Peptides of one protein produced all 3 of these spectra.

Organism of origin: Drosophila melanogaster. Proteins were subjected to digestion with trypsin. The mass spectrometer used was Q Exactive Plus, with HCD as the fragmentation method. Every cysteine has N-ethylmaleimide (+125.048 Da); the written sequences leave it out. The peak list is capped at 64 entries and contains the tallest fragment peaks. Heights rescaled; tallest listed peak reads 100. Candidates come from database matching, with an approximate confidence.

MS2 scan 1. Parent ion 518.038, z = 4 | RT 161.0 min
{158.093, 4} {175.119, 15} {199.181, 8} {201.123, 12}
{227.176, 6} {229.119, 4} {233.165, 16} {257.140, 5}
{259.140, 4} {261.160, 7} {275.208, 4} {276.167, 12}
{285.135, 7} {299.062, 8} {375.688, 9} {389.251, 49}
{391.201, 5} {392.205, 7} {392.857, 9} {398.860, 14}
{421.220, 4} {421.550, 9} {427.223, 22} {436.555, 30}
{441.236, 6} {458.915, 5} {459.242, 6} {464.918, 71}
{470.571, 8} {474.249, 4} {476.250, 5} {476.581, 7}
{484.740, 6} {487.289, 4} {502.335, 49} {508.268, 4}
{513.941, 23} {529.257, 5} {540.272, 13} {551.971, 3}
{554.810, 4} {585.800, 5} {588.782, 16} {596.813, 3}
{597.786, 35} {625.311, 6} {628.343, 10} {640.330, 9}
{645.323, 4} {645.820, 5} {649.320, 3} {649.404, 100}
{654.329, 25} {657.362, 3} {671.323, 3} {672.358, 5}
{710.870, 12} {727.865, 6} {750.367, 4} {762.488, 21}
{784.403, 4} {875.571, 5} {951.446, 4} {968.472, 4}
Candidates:
- HFRPPDSNKDLLFILTR	99%
Fragment ions: 158.093 (y(1)-NH3), 175.119 (y(1)), 199.181 (internal-LL-CO), 201.123 (internal-DL-CO), 227.176 (internal-LL), 229.119 (internal-DL), 233.165 (internal-LF-CO), 257.140 (a(2)), 259.140 (y(2)-NH3), 261.160 (internal-LF), 276.167 (y(2)), 285.135 (b(2)), 375.688 (b(6)++), 389.251 (y(3)), 398.860 (b(10)+++), 436.555 (b(11)+++), 441.236 (b(3)), 474.249 (b(12)+++), 487.289 (y(8)-NH3++), 502.335 (y(4)), 540.272 (b(9)++), 588.782 (b(10)-H2O++), 597.786 (b(10)++), 645.323 (b(11)-H2O++), 645.820 (b(11)-NH3++), 649.404 (y(5)), 654.329 (b(11)++), 710.870 (b(12)++), 750.367 (b(6)), 762.488 (y(6)), 784.403 (b(13)++), 875.571 (y(7)), 951.446 (b(8))

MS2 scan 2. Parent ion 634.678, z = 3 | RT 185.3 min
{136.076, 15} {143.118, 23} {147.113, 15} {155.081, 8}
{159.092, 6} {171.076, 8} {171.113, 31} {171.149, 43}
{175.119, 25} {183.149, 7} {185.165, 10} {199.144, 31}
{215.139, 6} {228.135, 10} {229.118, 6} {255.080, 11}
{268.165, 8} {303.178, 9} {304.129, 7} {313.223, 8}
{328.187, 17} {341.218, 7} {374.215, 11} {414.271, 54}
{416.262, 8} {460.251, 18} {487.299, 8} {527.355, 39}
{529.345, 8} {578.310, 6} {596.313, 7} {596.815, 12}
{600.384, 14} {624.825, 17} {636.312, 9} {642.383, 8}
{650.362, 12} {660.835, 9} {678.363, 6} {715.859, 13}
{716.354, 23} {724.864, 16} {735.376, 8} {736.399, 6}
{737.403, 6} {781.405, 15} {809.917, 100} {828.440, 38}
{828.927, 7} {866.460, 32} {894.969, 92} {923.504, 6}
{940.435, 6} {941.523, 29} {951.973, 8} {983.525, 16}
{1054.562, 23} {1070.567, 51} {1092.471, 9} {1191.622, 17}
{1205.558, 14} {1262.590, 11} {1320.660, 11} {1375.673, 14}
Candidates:
- IGIGIQEHACIDLPGIK	99%
Fragment ions: 143.118 (a(2)), 147.113 (y(1)), 155.081 (internal-PG), 171.113 (b(2)), 228.135 (internal-GIG), 229.118 (internal-ID), 268.165 (internal-LPG), 313.223 (a(4)), 341.218 (b(4)), 414.271 (y(4)), 460.251 (b(9)++), 527.355 (y(5)), 596.313 (y(10)++), 642.383 (y(6)), 660.835 (y(11)++), 715.859 (y(12)-H2O++), 716.354 (y(12)-NH3++), 724.864 (y(12)++), 781.405 (y(13)++), 809.917 (y(14)++), 866.460 (y(15)++), 894.969 (y(16)++), 983.525 (y(8)), 1054.562 (y(9)), 1191.622 (y(10)), 1320.660 (y(11)), 1375.673 (b(12))

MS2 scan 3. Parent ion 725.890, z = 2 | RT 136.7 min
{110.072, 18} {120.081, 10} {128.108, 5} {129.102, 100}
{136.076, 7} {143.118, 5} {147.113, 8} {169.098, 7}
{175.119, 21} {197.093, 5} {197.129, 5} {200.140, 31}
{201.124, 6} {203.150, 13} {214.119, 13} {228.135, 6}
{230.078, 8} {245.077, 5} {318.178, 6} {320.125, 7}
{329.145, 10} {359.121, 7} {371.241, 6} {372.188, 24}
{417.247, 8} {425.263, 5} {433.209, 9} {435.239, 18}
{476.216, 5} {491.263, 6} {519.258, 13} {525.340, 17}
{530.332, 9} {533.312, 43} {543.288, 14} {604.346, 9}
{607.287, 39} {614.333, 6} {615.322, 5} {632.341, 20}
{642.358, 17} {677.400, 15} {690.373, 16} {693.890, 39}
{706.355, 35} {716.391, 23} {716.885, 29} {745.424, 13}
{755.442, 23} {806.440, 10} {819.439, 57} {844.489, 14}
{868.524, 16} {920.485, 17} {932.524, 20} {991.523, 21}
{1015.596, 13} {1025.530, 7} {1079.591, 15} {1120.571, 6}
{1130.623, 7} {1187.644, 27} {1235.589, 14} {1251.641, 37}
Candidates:
- AKGDFILVGDLM[+15.9949]R	99%
Fragment ions: 120.081 (immonium F), 175.119 (y(1)), 200.140 (b(2)), 320.125 (internal-GDF), 371.241 (y(3)-CH4SO), 372.188 (b(4)), 433.209 (internal-GDFI), 435.239 (y(3)), 491.263 (a(5)), 519.258 (b(5)), 543.288 (y(5)-CH4SO), 604.346 (a(6)), 607.287 (y(5)), 614.333 (b(6)-H2O), 632.341 (b(6)), 642.358 (y(6)-CH4SO), 690.373 (y(12)++), 693.890 (prec-CH4SO++), 706.355 (y(6)), 716.885 (prec-H2O++), 745.424 (b(7)), 755.442 (y(7)-CH4SO), 819.439 (y(7)), 844.489 (b(8)), 868.524 (y(8)-CH4SO), 932.524 (y(8)), 1015.596 (y(9)-CH4SO), 1079.591 (y(9)), 1130.623 (y(10)-CH4SO), 1187.644 (y(11)-CH4SO), 1251.641 (y(11))

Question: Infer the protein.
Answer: DNA damage-binding protein 1 (pic, Q9XYZ5).

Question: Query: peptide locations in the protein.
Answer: HFRPPDSNKDLLFILTR (66-82), IGIGIQEHACIDLPGIK (390-406), AKGDFILVGDLMR (917-929).

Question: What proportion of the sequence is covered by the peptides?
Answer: Together they cover 47 out of 1140 residues (4%).